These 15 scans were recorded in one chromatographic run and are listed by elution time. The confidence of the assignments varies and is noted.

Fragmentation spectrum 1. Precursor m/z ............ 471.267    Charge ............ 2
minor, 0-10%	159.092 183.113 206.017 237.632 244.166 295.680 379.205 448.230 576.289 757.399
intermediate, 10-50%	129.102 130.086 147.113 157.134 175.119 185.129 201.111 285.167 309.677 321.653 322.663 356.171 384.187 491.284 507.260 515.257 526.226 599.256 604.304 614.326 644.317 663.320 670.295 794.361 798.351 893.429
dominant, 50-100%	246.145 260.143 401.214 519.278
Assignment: ALIHSACVK
How sure: very strong, 98%
Lower-ranked matches: none
From protein: Quinone oxidoreductase (CRYZ, Q08257)
Order not fixed by the main ion series: A1-L2, S5-V8
Assignments: y1-H2O (129.102) | y1-NH3 (130.086) | y1 (147.113) | a2 (157.134) | b2 (185.129) | y6^2 (322.663) | y7^2 (379.205) | y5 (507.260) | y6 (644.317) | y7 (757.399)

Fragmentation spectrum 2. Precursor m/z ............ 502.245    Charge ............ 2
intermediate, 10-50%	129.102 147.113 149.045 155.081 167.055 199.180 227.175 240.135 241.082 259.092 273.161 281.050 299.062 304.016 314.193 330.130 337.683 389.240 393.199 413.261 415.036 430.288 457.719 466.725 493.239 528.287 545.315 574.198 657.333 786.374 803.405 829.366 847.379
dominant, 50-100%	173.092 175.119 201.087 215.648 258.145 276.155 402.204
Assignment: AEEEDVRR
How sure: very strong, 99%
Lower-ranked matches: none
From protein: NACHT, LRR and PYD domains-containing protein 5 (NLRP5, P59047)
Order not fixed by the main ion series: V6-R7
Assignments: a2 (173.092) | y1 (175.119) | b2 (201.087) | int. EE-H2O (241.082) | int. EE (259.092) | y4^2 (273.161) | y2-NH3 (314.193) | b3 (330.130) | y5^2 (337.683) | y6-H2O^2 (393.199) | y6^2 (402.204) | y3-NH3 (413.261) | y3 (430.288) | y7-H2O^2 (457.719) | y7^2 (466.725) | precursor-H2O^2 (493.239) | y4-NH3 (528.287) | y4 (545.315) | b5 (574.198) | y5-NH3 (657.333) | y6-NH3 (786.374) | y6 (803.405) | b7 (829.366)

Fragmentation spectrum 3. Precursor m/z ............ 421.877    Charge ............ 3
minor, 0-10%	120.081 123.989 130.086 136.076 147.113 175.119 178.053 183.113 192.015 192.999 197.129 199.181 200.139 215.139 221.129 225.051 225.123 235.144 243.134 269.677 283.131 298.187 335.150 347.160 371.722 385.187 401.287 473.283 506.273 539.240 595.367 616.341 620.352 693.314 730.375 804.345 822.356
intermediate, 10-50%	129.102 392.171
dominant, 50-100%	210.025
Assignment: AKELEAT[Dehydrated]FGC[Carbamidomethyl]R
How sure: strong, 85%
Lower-ranked matches: anything else, very weak, 15%
Order not fixed by the main ion series: A1-K2, E3-L4, A6-T7
Assignments: immonium F (120.081) | y1 (175.119) | b2-NH3 (183.113) | b2 (200.139) | y2 (335.150) | y6^2 (347.160) | y3 (392.171) | y4 (539.240) | y6 (693.314) | y7-H2O (804.345) | y7 (822.356)

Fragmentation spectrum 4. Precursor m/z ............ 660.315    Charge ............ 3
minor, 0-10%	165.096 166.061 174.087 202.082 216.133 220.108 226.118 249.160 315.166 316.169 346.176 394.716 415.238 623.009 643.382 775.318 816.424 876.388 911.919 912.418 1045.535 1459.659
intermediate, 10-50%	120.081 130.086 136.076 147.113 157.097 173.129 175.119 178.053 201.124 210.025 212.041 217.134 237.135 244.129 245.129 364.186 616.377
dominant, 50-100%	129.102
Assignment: GVSLTNHHFYDESKPFT
How sure: weak, 60%
Lower-ranked matches: anything else, weak, 40%
Assignments: immonium F (120.081) | a2 (129.102) | immonium Y (136.076) | b2 (157.097) | a3 (216.133) | b3-H2O (226.118) | b3 (244.129) | y3-H2O (346.176) | y3 (364.186) | y15^2 (911.919) | y15^2 isotope (912.418)

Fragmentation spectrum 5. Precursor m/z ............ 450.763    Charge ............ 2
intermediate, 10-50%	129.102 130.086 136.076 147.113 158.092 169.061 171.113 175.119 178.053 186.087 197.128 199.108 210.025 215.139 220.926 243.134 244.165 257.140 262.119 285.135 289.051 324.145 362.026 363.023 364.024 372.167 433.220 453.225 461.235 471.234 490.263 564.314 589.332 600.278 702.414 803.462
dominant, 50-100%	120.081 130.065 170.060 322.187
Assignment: PTLVEVSR
How sure: very strong, 99%
Lower-ranked matches: none
Order not fixed by the main ion series: E5-S7
Assignments: y1-NH3 (158.092) | a2 (171.113) | y1 (175.119) | b2 (199.108) | y4 (490.263) | y5 (589.332) | y6 (702.414) | y7 (803.462)

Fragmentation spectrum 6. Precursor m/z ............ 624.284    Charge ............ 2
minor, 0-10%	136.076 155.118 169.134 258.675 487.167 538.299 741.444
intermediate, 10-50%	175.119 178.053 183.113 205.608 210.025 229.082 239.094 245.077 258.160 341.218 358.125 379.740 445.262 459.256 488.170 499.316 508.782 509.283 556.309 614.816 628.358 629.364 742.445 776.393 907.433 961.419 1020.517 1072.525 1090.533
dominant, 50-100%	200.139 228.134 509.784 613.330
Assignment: WVFAC[Carbamidomethyl]GTYSR with an M+1 precursor
How sure: very weak, 25%
Lower-ranked matches: anything else, moderate, 75%
Assignments: immonium Y (136.076) | y1 (175.119) | a2 (258.160) | y8 (961.419)

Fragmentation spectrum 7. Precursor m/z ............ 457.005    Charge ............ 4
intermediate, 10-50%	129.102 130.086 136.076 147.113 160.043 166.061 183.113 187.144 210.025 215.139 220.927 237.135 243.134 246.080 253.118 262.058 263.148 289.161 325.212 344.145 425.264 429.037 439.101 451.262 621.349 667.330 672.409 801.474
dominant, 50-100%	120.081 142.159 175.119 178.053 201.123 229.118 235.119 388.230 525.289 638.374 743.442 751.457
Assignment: IPHVQGMSQ[Ammonia-loss]ILIHVNR
How sure: very weak, 20%
Lower-ranked matches: IPHVQ[Ammonia-loss]GMSQILIHVNR, very weak, 20%; anything else, weak, 60%
Assignments under the best match: y1 (175.119) | y4^2 (263.148) | y2 (289.161) | y3 (388.230) | y4 (525.289) | y5-NH3 (621.349) | y5 (638.374) | y6 (751.457)

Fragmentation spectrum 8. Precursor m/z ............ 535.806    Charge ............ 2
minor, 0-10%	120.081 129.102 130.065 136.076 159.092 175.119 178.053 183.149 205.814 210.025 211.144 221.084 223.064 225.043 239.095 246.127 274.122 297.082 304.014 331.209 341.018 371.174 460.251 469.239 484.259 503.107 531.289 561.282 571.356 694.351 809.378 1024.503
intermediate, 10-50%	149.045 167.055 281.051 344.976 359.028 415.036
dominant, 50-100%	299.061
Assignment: VSPCLPVLSR
How sure: weak, 40%
Lower-ranked matches: anything else, weak, 60%
Assignments: y1 (175.119) | y5 (571.356)

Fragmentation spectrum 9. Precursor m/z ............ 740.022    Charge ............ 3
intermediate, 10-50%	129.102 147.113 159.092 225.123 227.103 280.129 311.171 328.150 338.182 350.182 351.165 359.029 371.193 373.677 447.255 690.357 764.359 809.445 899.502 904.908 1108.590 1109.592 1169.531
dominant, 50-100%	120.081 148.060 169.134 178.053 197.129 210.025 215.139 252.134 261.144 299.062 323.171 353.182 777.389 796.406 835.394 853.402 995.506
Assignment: none found

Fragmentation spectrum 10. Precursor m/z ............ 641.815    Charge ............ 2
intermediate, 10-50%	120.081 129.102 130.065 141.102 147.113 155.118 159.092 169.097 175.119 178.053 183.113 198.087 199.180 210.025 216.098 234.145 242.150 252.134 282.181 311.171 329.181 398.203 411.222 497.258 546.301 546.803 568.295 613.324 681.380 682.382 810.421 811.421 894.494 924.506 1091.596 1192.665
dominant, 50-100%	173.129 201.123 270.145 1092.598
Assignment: MGPCSFAELISK
How sure: moderate, 75%
Lower-ranked matches: anything else, very weak, 25%
Assignments: immonium F (120.081) | y1-H2O (129.102) | y1 (147.113) | y2 (234.145) | y8 (894.494)

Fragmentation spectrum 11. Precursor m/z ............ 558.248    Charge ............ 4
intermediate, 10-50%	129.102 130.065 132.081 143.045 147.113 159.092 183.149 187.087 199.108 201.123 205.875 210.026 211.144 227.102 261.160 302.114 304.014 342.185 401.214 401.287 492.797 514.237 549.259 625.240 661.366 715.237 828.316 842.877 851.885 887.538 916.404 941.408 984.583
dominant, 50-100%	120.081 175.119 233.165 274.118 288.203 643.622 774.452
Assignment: DWPESSEKIEDIFSQPER and a calcium ion in place of two protons (+37.947 Da), position not fixed by the fragments
How sure: weak, 40%
Lower-ranked matches: anything else, weak, 60%
Assignments: immonium F (120.081) | immonium W (159.092) | y1 (175.119) | a2 (274.118) | b2 (302.114) | y3 (401.214) | y16^3 (643.622) | y14-H2O^2 (842.877) | y14^2 (851.885) | y15^2 (916.404) | b8-H2O (941.408)

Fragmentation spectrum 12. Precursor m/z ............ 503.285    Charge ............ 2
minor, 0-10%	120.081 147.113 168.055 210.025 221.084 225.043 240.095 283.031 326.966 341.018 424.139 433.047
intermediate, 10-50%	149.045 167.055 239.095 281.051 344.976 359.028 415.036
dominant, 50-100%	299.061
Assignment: IPDAVSYIK
How sure: very weak, 30%
Lower-ranked matches: anything else, moderate, 70%
Assignments: y1 (147.113)

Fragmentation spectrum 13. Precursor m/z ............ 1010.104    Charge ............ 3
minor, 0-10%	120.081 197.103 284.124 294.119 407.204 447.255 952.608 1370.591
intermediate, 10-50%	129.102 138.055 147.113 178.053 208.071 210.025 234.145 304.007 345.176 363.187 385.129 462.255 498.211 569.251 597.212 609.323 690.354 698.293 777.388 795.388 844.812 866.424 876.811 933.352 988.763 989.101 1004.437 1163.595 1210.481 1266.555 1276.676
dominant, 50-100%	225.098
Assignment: SHC[Carbamidomethyl]IAEVENDEM[Oxidation]PADLPSLAADFVESK, carrying a calcium ion in place of two protons (+37.947 Da) at an undetermined site
How sure: strong, 90%
Lower-ranked matches: none
From protein: Albumin (ALB, P02768)
Assignments: immonium F (120.081) | y1-H2O (129.102) | y1 (147.113) | a2 (197.103) | b2 (225.098) | y2 (234.145) | int. PAD (284.124) | y3-H2O (345.176) | y3 (363.187) | b3 (385.129) | y4 (462.255) | b4 (498.211) | b5 (569.251) | b10^2 (597.212) | y5 (609.323) | b6 (698.293) | y7 (795.388) | y8 (866.424) | b15^2 (876.811) | b16^2 (933.352) | precursor-CH4SO^3 (988.763) | precursor-CH4SO^3 isotope (989.101) | y11 (1163.595) | b22^2 (1210.481) | y12 (1276.676)

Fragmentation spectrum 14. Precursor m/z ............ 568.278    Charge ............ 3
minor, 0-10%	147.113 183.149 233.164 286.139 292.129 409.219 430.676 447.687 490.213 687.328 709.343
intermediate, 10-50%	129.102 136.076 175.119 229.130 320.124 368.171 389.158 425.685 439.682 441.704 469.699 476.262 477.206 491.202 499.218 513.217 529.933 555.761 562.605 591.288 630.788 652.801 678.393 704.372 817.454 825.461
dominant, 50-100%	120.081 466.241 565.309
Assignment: DGLLPENTFIVGYAR with a calcium ion in place of two protons (+37.947 Da); the site is not settled
How sure: strong, 90%
Lower-ranked matches: none
From protein: Glucose-6-phosphate 1-dehydrogenase (G6PD, P11413)
Assignments: immonium F (120.081) | immonium Y (136.076) | y1 (175.119) | y2-NH3 (229.130) | b3 (286.139) | int. GYA (292.129) | y3 (409.219) | y4 (466.241) | y14^3 (529.933) | precursor-NH3^3 (562.605) | y5 (565.309) | y11^2 (652.801) | y6 (678.393) | y12^2 (709.343) | y7 (825.461)

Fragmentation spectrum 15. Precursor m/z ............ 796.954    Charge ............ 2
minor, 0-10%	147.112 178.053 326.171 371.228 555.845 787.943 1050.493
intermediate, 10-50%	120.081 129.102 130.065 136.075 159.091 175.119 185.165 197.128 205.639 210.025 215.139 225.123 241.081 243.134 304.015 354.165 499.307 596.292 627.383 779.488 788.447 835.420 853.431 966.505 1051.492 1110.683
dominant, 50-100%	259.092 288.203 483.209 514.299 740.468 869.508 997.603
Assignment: EIE[Dehydrated]ELKELLPEIR
How sure: weak, 50%
Lower-ranked matches: EIEE[Dehydrated]LKELLPEIR, very weak, 35%; anything else, very weak, 15%
From protein: Nuclear autoantigenic sperm protein (NASP, P49321)
Assignments under the best match: y1 (175.119) | a2 (215.139) | b2-H2O (225.123) | int. E[Dehydrated]E (241.081) | b2 (243.134) | y2 (288.203) | a3 (326.171) | b3 (354.165) | int. ELK (371.228) | b4 (483.209) | y8^2 (499.307) | y4 (514.299) | y9^2 (555.845) | b5 (596.292) | y5 (627.383) | y6 (740.468) | precursor-H2O^2 (787.943) | precursor-H2O^2 isotope (788.447) | b7-H2O (835.420) | b7 (853.431) | y7 (869.508) | b8 (966.505) | y8 (997.603) | y9 (1110.683)

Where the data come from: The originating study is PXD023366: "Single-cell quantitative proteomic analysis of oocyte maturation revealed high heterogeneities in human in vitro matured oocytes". Biological source: Homo sapiens. Conditions of this sample: material: oocyte (single cell); time: germinal vesicle stage; treatment: none (immature). Digestion enzyme: trypsin. The mass spectrometer used was Q Exactive HF, with HCD as the fragmentation method.